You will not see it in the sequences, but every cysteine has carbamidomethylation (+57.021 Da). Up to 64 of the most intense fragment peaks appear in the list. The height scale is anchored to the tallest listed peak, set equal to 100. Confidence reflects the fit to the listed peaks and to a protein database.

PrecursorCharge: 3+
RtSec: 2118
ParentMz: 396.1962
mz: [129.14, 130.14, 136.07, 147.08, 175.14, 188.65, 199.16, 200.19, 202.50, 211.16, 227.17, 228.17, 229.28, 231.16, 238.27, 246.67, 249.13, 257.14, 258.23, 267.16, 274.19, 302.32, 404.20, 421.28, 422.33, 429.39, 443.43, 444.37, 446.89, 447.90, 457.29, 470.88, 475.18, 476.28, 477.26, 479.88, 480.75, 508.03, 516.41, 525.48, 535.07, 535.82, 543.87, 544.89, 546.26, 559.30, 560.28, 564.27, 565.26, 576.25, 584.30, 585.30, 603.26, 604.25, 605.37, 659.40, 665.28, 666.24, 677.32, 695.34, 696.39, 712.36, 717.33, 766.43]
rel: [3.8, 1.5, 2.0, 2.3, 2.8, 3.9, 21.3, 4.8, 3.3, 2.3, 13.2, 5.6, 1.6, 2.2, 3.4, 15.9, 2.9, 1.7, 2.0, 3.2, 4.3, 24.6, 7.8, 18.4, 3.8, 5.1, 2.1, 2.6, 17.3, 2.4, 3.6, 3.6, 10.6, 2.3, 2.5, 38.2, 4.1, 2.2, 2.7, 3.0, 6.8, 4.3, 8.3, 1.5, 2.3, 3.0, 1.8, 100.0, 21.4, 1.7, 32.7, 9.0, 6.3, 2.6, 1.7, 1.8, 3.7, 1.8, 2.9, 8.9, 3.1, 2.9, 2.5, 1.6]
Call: HEHAQYFVR 99%
Modifications: none | Elemental formula: C54H75N17O14 | Calculated mass: 1185.5679 Da | Explained intensity: 27% | Bonds covered: 6 of 8 | Source protein: UDP-N-acetylmuramate--L-alanine ligase (murC, P61676) | Protein positions: 408-416 | Species: Bdellovibrio bacteriovorus | Neutral mass: 1185.567 Da
Marked peaks: [(584.30, "y4"), (302.32, "b5^2"), (421.28, "y3"), (475.18, "b4"), (695.34, "y5-17"), (603.26, "b5"), (274.19, "y2"), (422.33, "y3 M+1"), (267.16, "b2"), (696.39, "y5-17 M+1"), (712.36, "y5"), (249.13, "b2-18"), (175.14, "y1"), (604.25, "b5 M+1"), (476.28, "b4 M+1"), (136.07, "immonium Y")]

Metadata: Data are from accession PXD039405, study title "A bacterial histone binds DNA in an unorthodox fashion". The sample: organism: Bdellovibrio bacteriovorus; material: cells; extract: sucrose gradient top fraction (soluble cytosolic proteins); method: LTQ Orbitrap Velos, CID, 120 min stepped gradient. The enzyme used for digestion was trypsin. The peptide ions were fragmented by CID. The fragment scans are low resolution (about ±0.5 m/z).